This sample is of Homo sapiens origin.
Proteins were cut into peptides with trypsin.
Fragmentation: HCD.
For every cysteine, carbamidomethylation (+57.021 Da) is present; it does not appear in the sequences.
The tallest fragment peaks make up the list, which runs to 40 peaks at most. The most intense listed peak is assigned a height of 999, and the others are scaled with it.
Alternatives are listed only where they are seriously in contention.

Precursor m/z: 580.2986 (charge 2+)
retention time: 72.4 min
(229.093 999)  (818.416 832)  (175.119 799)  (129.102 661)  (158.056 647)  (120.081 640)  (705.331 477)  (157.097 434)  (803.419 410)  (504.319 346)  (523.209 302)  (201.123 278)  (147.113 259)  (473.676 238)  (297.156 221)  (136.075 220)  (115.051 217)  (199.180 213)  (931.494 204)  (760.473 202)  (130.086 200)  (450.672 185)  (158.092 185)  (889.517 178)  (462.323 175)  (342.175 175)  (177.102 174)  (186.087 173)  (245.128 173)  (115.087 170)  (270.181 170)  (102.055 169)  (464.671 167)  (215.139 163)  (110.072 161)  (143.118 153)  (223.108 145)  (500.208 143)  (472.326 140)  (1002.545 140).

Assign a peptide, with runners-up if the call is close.
[+43.0058]-NAILTQWDR (very strong)

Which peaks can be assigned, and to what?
{"b1+": 158.056, "y1-NH3+": 158.092, "y1+": 175.119, "b2+": 229.093, "b3+": 342.175, "y5+": 705.331, "y6+": 818.416, "y7+": 931.494, "y8+": 1002.545}

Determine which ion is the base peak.
m/z 229.093, ion b2+, the first 2 residues (NA), charge 1+.